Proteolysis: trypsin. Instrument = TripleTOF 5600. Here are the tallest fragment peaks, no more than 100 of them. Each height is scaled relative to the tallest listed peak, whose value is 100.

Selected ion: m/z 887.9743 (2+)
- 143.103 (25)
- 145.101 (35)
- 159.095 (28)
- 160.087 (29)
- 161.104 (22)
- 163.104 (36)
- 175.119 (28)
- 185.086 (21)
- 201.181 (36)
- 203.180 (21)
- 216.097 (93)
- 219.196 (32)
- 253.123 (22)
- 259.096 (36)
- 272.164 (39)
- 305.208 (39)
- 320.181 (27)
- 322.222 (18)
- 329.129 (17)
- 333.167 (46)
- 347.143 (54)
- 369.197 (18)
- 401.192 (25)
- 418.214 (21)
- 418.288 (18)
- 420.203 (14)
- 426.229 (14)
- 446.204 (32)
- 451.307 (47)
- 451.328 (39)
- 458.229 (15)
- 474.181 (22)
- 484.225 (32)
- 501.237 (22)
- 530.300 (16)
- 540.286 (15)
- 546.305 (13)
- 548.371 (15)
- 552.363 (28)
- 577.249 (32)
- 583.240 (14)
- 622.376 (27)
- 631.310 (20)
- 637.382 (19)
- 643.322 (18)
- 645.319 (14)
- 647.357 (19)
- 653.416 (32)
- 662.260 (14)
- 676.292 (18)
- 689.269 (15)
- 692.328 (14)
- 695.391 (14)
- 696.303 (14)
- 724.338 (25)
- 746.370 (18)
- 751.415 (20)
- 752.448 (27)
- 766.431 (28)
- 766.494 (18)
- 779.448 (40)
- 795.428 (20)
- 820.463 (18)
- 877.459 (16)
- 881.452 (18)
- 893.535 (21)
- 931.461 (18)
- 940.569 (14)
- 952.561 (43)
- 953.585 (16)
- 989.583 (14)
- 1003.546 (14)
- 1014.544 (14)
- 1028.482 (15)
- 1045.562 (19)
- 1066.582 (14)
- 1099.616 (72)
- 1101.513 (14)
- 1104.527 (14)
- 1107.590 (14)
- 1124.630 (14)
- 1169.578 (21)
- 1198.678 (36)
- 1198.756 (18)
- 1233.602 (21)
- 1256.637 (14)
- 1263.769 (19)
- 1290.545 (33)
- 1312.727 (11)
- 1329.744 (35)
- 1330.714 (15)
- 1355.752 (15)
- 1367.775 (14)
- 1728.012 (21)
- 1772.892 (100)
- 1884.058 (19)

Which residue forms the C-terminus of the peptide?
Residue: lysine (K).

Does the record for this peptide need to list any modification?
Yes, modified as follows: an iTRAQ 8-plex tag on K13.

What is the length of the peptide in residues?
Its length is 13 residues.

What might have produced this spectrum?
TNMVMVFGEITTK(itraq8) [0.99]

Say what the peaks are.
y2+ = 552.363, y3+ = 653.416, y4+ = 766.494, y6+ = 952.561, y7+ = 1099.616, y8+ = 1198.678, y9+ = 1329.744, b2+ = 216.097, b3+ = 347.143, b4+ = 446.204, b5+ = 577.249, y9-NH3+ = 1312.727, b3-H2O+ = 329.129, b10-H2O+ = 1104.527

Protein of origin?
S-adenosylmethionine synthase (Ahy_A06g028462, A0A445CR31), residues 51 to 63 (shared; other genes: 8).

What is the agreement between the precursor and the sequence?
The theoretical m/z is 887.9729, which gives an error of +1.6 ppm.